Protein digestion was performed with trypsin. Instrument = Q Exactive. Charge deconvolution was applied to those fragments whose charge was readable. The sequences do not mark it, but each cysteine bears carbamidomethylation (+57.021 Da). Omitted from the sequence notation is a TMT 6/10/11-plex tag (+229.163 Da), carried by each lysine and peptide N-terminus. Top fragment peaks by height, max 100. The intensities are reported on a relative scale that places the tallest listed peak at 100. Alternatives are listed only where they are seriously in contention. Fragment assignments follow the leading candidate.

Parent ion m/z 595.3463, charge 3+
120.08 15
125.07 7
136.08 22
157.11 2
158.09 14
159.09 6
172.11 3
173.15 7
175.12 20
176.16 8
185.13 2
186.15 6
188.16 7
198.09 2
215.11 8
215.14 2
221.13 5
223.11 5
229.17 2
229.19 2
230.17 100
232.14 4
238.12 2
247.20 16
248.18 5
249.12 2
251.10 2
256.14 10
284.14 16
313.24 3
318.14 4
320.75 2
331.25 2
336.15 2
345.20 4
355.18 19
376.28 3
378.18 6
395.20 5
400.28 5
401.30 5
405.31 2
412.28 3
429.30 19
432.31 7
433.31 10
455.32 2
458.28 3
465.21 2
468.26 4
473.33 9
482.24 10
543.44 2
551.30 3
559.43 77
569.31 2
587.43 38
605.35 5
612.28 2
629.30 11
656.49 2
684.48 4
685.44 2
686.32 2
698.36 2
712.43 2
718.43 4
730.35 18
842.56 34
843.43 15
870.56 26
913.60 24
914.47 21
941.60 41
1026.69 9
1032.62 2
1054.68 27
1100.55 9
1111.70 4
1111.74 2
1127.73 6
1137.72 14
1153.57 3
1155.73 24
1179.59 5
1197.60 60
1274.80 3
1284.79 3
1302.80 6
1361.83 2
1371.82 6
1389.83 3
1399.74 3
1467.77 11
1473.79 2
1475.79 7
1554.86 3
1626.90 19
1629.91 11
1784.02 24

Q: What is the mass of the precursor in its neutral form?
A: Evaluating 3 × (m/z − 1.00728) gives 1783.017 Da.

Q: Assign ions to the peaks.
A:
230.17	cleaved tag
559.43	a1
1197.60	y10
941.60	b4
587.43	b1
842.56	a3
1054.68	b5
870.56	b3
1784.02	precursor
913.60	a4
1155.73	b6
136.08	imm(Y)
914.47	y8
175.12	y1
355.18	int. PWA
730.35	y6
284.14	int. PW
120.08	imm(F)
843.43	y7
1137.72	b6-H2O
158.09	y1-NH3
629.30	y5
256.14	int. PW-CO
482.24	y4
1026.69	a5
1100.55	y9
215.11	y2-NH3
378.18	y3-NH3
1371.82	b8-H2O
1302.80	b7
1127.73	a6
159.09	imm(W)
221.13	int. TF-CO
395.20	y3
223.11	int. SY-CO
1179.59	y10-H2O
684.48	b2
468.26	int. PWAL
232.14	y2
318.14	int. TFS-H2O
1274.80	a7
1389.83	b8
1284.79	b7-H2O
612.28	y5-NH3
251.10	int. SY
249.12	int. TF
465.21	y4-NH3
1361.83	a8
336.15	int. TFS
157.11	y1-H2O
215.14	int. LT
656.49	a2
569.31	int. PWALT
185.13	int. AL

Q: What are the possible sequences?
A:
- KPWALTFSYGR | confident